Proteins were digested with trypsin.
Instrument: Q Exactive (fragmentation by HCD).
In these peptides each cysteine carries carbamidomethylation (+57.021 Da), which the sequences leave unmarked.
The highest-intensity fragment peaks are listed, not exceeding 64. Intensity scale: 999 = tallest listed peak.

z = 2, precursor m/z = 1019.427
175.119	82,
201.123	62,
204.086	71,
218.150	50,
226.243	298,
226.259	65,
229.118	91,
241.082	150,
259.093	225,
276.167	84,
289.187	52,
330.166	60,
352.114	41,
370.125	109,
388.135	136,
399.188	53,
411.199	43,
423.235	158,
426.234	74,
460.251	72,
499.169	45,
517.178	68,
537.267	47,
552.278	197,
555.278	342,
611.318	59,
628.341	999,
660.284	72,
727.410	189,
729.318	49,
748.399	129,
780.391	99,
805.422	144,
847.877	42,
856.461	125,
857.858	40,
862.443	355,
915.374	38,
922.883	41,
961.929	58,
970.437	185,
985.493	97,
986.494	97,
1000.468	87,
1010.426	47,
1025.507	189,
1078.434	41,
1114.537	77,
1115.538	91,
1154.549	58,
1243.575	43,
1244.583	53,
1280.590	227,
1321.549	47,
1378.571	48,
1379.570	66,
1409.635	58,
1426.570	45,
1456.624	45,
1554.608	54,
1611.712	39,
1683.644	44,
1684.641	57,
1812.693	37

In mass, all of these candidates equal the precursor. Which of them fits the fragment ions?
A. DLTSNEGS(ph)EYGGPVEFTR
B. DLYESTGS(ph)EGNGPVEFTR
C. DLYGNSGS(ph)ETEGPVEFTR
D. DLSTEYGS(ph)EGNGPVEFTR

A (DLTSNEGS(ph)EYGGPVEFTR).

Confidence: 0.99
Fragment matches:
y1+: 175.119
y2+: 276.167
y3+: 423.235
y4+: 552.278
y6+: 748.399
y7+: 805.422
y8+: 862.443
y9+: 1025.507
y10+: 1154.549
y11+: 1321.549
y12+: 1378.571
b2+: 229.118
b3+: 330.166
b6+: 660.284
y12-H3PO4+: 1280.590
y13-H3PO4+: 1409.635
b4-H2O+: 399.188
b9-H3PO4+: 915.374
b10-H3PO4+: 1078.434
a2+: 201.123
prec-H3PO4++: 970.437
prec-H2O++: 1010.426
y12+ isotope: 1379.570